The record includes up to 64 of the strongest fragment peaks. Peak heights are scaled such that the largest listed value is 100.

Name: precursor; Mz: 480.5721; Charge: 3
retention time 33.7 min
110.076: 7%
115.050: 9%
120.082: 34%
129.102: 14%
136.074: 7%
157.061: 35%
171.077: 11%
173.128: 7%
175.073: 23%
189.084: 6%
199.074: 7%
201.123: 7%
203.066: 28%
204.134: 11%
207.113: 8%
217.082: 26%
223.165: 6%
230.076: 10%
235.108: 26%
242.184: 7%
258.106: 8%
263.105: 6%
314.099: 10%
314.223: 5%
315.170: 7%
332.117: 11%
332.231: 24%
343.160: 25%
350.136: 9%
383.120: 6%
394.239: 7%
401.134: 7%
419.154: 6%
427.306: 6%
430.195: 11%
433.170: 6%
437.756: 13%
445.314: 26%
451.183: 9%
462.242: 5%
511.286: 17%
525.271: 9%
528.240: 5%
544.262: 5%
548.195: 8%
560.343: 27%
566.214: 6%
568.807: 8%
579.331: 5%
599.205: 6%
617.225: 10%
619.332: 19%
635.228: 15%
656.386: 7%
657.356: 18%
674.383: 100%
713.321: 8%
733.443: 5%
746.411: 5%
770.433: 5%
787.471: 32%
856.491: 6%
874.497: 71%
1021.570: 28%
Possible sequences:
#1 SDTDFSINDLKGK (confidence 0.99)
Modified residues: none; Molecular formula: C61H98N16O24; Mass error: +0.3 ppm; Explained intensity: 76%; Bond coverage: 10 of 12; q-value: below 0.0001; Residues the ladder does not order: S1-D2, G12-K13
Annotated peaks:
110.076: 7% (?)
115.050: 9% (?)
120.082: 34% (Imm-F)
129.102: 14% (y1-H2O)
136.074: 7% (?)
157.061: 35% (?)
171.077: 11% (?)
173.128: 7% (internal SI-CO)
175.073: 23% (a2)
189.084: 6% (?)
199.074: 7% (internal DT-H2O)
201.123: 7% (internal SI)
203.066: 28% (b2)
204.134: 11% (y2)
207.113: 8% (internal FS-CO)
217.082: 26% (internal DT)
223.165: 6% (?)
230.076: 10% (?)
235.108: 26% (internal FS)
242.184: 7% (?)
258.106: 8% (?)
263.105: 6% (internal DF)
314.099: 10% (?)
314.223: 5% (?)
315.170: 7% (internal SIN)
332.117: 11% (?)
332.231: 24% (y3)
343.160: 25% (internal IND)
350.136: 9% (internal DFS)
383.120: 6% (?)
394.239: 7% (y7²⁺)
401.134: 7% (b4-H2O)
419.154: 6% (?)
427.306: 6% (y4-H2O)
430.195: 11% (internal SIND)
433.170: 6% (?)
437.756: 13% (y8²⁺)
445.314: 26% (y4)
451.183: 9% (internal TDFS)
462.242: 5% (?)
511.286: 17% (y9²⁺)
525.271: 9% (?)
528.240: 5% (?)
544.262: 5% (?)
548.195: 8% (b5-H2O)
560.343: 27% (y5)
566.214: 6% (b5)
568.807: 8% (y10²⁺)
579.331: 5% (?)
599.205: 6% (?)
617.225: 10% (?)
619.332: 19% (y11²⁺)
635.228: 15% (b6-H2O)
656.386: 7% (?)
657.356: 18% (y6-NH3)
674.383: 100% (y6)
713.321: 8% (?)
733.443: 5% (?)
746.411: 5% (?)
770.433: 5% (y7-NH3)
787.471: 32% (y7)
856.491: 6% (y8-H2O)
874.497: 71% (y8)
1021.570: 28% (y9)

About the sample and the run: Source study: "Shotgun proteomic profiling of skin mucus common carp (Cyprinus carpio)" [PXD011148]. Derived from Cyprinus carpio. Experimental condition: material: skin mucus; treatment: Ichthyophthirius multifiliis exposure by cohabitation; time: 9 days post-exposure; group: exposed 9 days. Cleavage enzyme: trypsin. Instrument = TripleTOF 5600.